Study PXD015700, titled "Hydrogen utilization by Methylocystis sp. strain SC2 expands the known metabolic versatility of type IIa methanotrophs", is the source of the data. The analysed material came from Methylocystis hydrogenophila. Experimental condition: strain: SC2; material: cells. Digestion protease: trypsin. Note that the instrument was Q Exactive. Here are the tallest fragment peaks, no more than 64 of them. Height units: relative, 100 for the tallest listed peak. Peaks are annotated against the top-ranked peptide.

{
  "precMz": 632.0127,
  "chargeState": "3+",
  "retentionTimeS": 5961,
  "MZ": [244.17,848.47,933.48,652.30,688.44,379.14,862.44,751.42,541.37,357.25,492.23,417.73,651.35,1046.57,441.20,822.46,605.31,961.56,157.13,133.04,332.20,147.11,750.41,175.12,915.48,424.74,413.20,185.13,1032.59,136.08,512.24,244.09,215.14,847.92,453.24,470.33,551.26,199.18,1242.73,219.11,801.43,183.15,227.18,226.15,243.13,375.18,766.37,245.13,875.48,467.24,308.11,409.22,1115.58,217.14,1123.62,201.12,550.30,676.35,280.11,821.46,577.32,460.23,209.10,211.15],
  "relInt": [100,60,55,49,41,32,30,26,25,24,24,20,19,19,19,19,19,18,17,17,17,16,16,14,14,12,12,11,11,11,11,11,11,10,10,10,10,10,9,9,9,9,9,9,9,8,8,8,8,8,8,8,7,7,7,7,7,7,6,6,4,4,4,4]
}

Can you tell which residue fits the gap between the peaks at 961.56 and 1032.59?
The gap amounts to 71.03; the matching residue is alanine (A) at residue mass 71.04.

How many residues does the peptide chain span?
It has 18 residues.

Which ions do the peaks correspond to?
y2 244.17, y7 848.47, b10 933.48, b7 652.30, y6 688.44, internal C(+57.02)FA 379.14, b9 862.44, y5 541.37, y3 357.25, internal ALC(+57.02)F 492.23, b11 1046.57, y8 961.56, internal IA-CO 157.13, C(cam) immonium 133.04, internal FAL 332.20, y1 147.11, b10-H2O 915.48, y7 2+ 424.74, internal IA 185.13, y9 1032.59, b3 244.09, y4 470.33, b6 551.26, internal LL-CO 199.18, y11 1242.73, internal FA 219.11, internal PI-CO 183.15, internal LL 227.18, y2-H2O 226.15, b8 2+ 375.18, b10 2+ 467.24, internal C(+57.02)F 308.11, internal VAHT 409.22, internal C(+57.02)F-CO 280.11, internal AH 209.10, internal PI 211.15

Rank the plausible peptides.
#1 GADVAHTPIALC(+57.02)FALLPK, probability 99%

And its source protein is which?
Aminopeptidase (LMG27198_09390, A0A9W6GRV4, Methylocystis echinoides), residues 216 to 233.